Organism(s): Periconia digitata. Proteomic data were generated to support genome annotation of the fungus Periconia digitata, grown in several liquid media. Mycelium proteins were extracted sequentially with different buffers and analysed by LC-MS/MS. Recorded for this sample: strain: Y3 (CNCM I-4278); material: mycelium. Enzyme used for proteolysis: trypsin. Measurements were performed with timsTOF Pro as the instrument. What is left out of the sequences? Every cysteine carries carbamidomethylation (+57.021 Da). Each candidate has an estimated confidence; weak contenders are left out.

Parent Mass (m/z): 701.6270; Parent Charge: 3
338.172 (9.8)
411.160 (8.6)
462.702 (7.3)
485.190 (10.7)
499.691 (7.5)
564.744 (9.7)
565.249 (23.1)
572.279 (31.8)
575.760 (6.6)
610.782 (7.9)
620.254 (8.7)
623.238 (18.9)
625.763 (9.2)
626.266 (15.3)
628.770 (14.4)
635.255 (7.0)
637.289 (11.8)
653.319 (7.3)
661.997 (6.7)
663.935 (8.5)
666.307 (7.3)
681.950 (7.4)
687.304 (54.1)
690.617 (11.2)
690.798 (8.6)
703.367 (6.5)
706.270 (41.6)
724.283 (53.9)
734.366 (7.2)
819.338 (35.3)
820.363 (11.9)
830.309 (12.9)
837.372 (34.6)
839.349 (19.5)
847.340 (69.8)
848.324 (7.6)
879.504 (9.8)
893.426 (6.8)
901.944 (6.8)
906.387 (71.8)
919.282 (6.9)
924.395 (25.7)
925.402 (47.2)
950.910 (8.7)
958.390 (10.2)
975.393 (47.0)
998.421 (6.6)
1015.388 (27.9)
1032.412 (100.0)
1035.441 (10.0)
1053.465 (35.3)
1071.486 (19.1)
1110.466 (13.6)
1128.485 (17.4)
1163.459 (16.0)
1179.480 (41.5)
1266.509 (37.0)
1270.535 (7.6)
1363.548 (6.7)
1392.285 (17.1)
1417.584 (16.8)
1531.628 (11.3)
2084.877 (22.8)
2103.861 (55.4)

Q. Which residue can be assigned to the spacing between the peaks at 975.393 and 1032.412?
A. gap=57.019; residue=glycine (G); residue mass=57.021

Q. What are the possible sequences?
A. AHSDPDTLSFGQCDYAYR
Match probability: 0.99

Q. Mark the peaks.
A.
411.160: b4
462.702: b9^2
564.744: b11^2
572.279: y4
623.238: b6
628.770: b12^2
687.304: y5
706.270: b7-18
724.283: b7
830.309: y6-17
837.372: b8
847.340: y6
906.387: b9-18
924.395: b9
975.393: y7
1015.388: y8-17
1032.412: y8
1053.465: b10-18
1110.466: b11-18
1128.485: b11
1179.480: y9
1266.509: y10

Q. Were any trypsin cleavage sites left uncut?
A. It has none.

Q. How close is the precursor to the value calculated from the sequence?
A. A theoretical m/z of 701.6339 puts the error at -9.9 ppm.